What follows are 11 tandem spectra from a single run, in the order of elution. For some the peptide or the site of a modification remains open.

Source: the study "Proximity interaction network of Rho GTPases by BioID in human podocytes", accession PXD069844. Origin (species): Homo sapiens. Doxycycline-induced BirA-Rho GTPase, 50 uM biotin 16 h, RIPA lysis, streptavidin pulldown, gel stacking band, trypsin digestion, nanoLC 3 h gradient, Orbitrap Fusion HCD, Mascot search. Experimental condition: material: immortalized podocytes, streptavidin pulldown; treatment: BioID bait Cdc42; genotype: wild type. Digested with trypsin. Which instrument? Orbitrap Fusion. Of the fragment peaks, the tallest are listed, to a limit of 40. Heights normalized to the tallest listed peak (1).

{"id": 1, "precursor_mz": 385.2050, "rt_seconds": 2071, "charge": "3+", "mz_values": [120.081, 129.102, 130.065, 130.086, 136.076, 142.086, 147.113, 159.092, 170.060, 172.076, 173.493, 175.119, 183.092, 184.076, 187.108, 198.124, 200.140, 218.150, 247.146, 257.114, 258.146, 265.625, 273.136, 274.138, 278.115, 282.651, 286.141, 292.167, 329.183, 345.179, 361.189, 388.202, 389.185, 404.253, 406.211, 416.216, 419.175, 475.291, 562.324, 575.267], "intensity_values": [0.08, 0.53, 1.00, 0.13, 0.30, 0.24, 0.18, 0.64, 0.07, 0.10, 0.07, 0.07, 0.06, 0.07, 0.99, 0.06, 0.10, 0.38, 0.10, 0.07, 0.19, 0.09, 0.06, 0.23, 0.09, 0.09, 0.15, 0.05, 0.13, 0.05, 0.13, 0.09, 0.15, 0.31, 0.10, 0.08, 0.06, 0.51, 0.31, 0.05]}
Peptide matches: {"KYNWSAK(cm)AK": "75%"}
Explained peaks:
159.09	W immonium
129.10	y1-H2O
475.29	y4
218.15	y2
562.32	y5
404.25	y3
136.08	Y immonium
147.11	y1
389.19	b3-NH3
130.09	y1-NH3
329.18	int AK(cm)A
406.21	b3
200.14	y2-H2O
388.20	b3-H2O
416.22	int SAK(cm)A
292.17	b2
575.27	b4-NH3
345.18	int SAK(cm)

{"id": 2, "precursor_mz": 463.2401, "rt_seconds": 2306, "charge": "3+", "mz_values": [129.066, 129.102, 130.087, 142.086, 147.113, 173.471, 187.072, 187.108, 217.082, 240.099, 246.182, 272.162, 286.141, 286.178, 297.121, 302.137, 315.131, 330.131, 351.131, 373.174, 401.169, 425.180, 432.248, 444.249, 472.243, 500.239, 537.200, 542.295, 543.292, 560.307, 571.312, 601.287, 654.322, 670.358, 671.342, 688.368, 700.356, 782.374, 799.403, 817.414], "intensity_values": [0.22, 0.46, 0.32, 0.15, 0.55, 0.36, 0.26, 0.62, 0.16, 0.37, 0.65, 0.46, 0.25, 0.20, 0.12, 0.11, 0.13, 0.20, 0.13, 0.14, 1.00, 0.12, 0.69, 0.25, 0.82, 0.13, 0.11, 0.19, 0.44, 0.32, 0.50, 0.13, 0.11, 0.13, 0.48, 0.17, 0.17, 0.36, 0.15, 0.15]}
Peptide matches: {"VK(cm)DAVEQQGEVK": "75%"}
Explained peaks:
472.24	b4
432.25	y4
246.18	y2
147.11	y1
571.31	b5
671.34	y6-NH3
129.10	y1-H2O
130.09	y1-NH3
560.31	y5
187.07	int DA
286.14	int DAV
444.25	a4
286.18	b2
542.30	y5-H2O
700.36	b6
688.37	y6
799.40	y7-H2O
817.41	y7
373.17	int K(cm)DA
315.13	int QGE
670.36	y6-H2O
297.12	int QGE-H2O
302.14	int K(cm)D

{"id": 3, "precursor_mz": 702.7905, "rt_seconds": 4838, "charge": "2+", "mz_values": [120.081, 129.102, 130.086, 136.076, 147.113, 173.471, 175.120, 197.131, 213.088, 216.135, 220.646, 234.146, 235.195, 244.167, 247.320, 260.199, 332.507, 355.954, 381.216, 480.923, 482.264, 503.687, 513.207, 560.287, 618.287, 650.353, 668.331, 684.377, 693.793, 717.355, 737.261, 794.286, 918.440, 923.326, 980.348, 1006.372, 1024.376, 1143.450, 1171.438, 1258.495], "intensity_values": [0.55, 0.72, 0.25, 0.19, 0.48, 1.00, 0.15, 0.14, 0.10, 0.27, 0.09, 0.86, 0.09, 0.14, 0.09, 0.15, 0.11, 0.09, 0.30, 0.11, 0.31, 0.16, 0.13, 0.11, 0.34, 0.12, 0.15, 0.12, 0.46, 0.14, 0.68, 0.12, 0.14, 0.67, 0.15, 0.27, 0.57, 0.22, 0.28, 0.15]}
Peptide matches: {"(fo)-FRC(cm)EDGETFSK": "70%"}
Explained peaks:
234.15	y2
129.10	y1-H2O
737.26	b5
923.33	b7
1024.38	b8
120.08	F immonium
147.11	y1
693.79	precursor-H2O 2+
482.26	y4
381.22	y3
1171.44	b9
1006.37	b8-H2O
216.14	y2-H2O
130.09	y1-NH3
1143.45	a9
503.69	b8-H2O 2+
668.33	y6
794.29	b6

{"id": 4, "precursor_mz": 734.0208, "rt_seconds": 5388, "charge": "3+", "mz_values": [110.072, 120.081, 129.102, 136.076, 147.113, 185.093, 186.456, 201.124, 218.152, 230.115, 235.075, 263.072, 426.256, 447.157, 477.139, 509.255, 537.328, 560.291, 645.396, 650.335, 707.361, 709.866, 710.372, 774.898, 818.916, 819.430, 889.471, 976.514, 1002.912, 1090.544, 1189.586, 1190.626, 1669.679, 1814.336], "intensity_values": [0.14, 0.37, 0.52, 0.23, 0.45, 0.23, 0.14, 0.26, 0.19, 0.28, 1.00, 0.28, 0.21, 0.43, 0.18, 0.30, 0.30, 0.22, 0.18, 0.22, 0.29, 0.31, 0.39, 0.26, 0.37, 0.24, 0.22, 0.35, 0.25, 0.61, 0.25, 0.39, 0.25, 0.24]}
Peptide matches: {"TC(cm)TTVAFTQVNSEDK(cm)GALAK": "70%"}
Explained peaks:
235.08	a2
1090.54	y10
129.10	y1-H2O
147.11	y1
447.16	b4-H2O
710.37	y13 2+ isotope
120.08	F immonium
818.92	y15 2+
976.51	y9
709.87	y13 2+
263.07	b2
230.12	int TQ
774.90	y14-NH3 2+
201.12	y2-NH3
889.47	y8
650.34	y12-H2O 2+
218.15	y2
645.40	y6

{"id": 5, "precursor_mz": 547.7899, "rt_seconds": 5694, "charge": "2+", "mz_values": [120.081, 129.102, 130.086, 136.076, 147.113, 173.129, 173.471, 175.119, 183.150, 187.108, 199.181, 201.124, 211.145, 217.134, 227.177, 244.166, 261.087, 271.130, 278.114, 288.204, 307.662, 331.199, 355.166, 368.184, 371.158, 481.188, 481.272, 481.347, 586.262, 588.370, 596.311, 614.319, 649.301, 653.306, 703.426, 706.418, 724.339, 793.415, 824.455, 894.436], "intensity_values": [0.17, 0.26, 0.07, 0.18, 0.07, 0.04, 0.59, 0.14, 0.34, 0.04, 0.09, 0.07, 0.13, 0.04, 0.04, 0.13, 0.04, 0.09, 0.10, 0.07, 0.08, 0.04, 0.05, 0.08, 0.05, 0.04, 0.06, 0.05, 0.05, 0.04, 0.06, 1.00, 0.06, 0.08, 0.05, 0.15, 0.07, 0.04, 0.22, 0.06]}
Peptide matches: {"(fo)-IEPIPGESPK": "90%"}
Explained peaks:
614.32	y6
129.10	y1-H2O
824.46	y8
244.17	y2
271.13	b2
368.18	b3
307.66	y6 2+
147.11	y1
130.09	y1-NH3
596.31	y6-H2O
481.27	b4
371.16	int PGES
331.20	y3

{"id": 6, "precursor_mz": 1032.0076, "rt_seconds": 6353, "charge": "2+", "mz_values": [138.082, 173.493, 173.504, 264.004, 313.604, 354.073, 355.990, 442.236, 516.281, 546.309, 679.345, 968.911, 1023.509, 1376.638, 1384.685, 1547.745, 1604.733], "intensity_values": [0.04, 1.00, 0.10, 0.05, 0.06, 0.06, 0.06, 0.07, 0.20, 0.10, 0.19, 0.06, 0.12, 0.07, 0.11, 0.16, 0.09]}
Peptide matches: {"(fo)-TFLRPSPEDEAIYGPNTK": "30%"}
Explained peaks:
516.28	y5
679.35	y6
1547.75	b13
1023.51	precursor-NH3 2+
1384.69	b12
546.31	b4
442.24	y4-NH3

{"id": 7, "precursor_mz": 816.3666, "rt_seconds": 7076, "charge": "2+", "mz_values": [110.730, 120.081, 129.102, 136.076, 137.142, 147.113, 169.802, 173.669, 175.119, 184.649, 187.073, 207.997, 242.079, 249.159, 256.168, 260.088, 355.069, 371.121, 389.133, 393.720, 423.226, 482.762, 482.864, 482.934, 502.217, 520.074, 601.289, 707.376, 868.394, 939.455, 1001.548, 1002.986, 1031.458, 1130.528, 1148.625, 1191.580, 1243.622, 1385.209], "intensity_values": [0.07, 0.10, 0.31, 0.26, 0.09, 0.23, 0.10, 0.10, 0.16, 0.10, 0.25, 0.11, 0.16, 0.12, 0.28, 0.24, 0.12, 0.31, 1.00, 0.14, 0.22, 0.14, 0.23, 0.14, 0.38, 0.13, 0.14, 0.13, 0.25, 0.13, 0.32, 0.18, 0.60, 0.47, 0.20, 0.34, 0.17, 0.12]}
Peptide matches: {"(fo)-SSGEIVYC(cm)GQVFEK": "75%", "SS(fo)GEIVYC(cm)GQVFEK": "5%", "S(fo)SGEIVYC(cm)GQVFEK": "5%"}
Explained peaks for the leading candidate:
389.13	b4
1031.46	y8
1130.53	y9
502.22	b5
129.10	y1-H2O
371.12	b4-H2O
136.08	Y immonium
868.39	y7
187.07	int GE
260.09	b3
147.11	y1
423.23	y3
1243.62	y10
242.08	b3-H2O
601.29	b6
707.38	y6
120.08	F immonium

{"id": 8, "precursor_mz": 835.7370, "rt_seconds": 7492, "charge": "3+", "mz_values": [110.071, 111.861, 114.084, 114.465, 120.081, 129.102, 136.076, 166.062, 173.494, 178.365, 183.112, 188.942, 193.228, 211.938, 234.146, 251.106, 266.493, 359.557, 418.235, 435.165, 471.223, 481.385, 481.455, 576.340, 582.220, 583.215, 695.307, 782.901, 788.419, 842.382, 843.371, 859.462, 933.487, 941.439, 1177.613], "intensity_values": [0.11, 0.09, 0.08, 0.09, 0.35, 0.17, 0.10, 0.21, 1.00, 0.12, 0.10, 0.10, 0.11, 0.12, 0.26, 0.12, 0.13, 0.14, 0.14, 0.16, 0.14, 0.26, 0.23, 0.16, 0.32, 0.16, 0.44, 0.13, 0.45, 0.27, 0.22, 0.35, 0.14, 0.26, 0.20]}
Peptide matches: {"(fo)-HESAEIFVVC(cm)QGFLAPDKVDSK": "40%"}
Explained peaks:
788.42	y7
695.31	b6
859.46	y8
120.08	F immonium
582.22	b5
842.38	b7
941.44	b8
234.15	y2
166.06	b1
129.10	y1-H2O
576.34	y5
435.17	b4-H2O
471.22	b8 2+
782.90	y14 2+
110.07	H immonium

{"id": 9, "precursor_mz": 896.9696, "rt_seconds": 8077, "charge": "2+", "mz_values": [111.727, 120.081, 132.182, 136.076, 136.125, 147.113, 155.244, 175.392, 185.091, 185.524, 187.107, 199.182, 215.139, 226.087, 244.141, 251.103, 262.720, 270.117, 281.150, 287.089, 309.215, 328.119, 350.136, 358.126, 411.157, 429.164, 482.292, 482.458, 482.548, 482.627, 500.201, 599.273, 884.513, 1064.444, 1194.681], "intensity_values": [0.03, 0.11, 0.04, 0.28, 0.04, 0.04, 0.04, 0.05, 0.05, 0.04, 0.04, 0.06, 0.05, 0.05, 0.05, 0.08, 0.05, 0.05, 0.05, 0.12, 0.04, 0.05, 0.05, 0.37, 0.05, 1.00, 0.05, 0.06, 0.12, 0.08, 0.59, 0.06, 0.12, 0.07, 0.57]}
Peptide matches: {"(fo)-EEAAAVPAAAPDDLALLK": "40%"}
Explained peaks:
429.16	b4
500.20	b5
1194.68	y12
358.13	b3
287.09	b2
884.51	y8
599.27	b6
411.16	b4-H2O
147.11	y1

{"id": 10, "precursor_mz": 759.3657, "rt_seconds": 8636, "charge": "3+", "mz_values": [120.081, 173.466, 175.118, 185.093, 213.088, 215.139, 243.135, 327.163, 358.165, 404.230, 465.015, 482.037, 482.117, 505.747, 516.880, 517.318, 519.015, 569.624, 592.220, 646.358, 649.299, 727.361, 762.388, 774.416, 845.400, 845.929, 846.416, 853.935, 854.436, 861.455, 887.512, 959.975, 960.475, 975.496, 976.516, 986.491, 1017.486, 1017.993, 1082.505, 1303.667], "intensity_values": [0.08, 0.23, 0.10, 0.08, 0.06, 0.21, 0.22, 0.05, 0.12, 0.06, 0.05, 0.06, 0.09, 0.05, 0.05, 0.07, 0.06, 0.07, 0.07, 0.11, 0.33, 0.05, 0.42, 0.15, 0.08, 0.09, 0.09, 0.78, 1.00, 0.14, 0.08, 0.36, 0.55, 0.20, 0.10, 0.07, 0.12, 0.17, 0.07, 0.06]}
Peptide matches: {"LEDPDPGVQSAAVNVIC(cm)ELAR, carrying a sodium ion in place of a proton (+21.982 Da) at an undetermined site": "40%"}
Explained peaks:
960.48	y18 2+ isotope
762.39	y6
959.98	y18 2+
649.30	y5
243.14	b2
215.14	a2
975.50	y8
1017.99	y19 2+ isotope
861.46	y7
1017.49	y19 2+
358.17	b3
175.12	y1
592.22	b5
1303.67	y12

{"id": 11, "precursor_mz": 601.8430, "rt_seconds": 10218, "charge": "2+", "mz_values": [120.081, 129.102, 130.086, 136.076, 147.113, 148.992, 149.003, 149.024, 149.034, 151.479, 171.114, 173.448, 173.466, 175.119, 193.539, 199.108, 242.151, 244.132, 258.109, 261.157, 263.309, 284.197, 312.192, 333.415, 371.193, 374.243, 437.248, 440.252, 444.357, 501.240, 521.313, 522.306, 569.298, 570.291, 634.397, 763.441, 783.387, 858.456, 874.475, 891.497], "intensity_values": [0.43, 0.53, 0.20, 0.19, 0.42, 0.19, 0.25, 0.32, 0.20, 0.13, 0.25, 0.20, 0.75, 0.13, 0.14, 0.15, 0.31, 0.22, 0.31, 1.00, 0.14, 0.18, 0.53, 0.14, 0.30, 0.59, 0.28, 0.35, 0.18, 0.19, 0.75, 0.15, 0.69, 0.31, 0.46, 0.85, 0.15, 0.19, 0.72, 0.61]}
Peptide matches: {"(fo)-GILQELFLNK": "90%"}
Explained peaks:
261.16	y2
763.44	y6
521.31	y4
874.48	y7-NH3
569.30	b5
891.50	y7
374.24	y3
312.19	b3
129.10	y1-H2O
634.40	y5
120.08	F immonium
147.11	y1
440.25	b4
242.15	int LQ
258.11	int QE
371.19	int LQE
437.25	y7-H2O 2+
171.11	a2
244.13	y2-NH3
130.09	y1-NH3
284.20	a3
199.11	b2